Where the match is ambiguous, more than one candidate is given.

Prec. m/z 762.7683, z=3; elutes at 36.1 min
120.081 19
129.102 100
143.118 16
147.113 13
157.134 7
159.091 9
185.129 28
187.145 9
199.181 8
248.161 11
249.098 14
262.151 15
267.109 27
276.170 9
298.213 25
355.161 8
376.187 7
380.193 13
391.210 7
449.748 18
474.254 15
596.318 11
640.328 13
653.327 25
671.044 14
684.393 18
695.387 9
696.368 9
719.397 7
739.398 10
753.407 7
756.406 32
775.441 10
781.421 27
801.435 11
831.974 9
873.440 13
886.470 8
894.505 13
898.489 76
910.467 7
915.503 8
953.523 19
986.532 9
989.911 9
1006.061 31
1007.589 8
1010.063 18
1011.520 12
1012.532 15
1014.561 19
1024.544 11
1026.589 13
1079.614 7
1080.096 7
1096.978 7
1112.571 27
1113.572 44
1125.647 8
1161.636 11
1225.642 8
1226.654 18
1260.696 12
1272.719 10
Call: KFPEQTLAVFVKPPSIDELK (confidence 0.90)
Modifications: none
Chemical formula: C108H172N24O30
Precursor mass error: +7.0 ppm
Explained intensity: 38%
From protein: Guanylate kinase (gmk, F0RAS7)
Measured neutral mass: 2285.283 Da
Order taken from the database: K1-F2, P3-A8, P14-L19
Ions assigned: imm F = 120.081, y1-H2O = 129.102, y1 = 147.113, b2 = 276.170, internal PEQ = 355.161, y8++ = 449.748, internal PEQTLA = 640.328, y18+++ = 671.044, y7 = 801.435, y8 = 898.489, b8 = 915.503, y18++ = 1006.061, b9 = 1014.561, y9 = 1026.589, y10 = 1125.647, b10 = 1161.636, b11 = 1260.696, y11 = 1272.719

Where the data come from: Species in the dataset: Cellulophaga lytica and Pseudosulfitobacter pseudonitzschiae. Protein digestion was performed with trypsin. Instrument used: Orbitrap Exploris 480. Fragmentation used: HCD.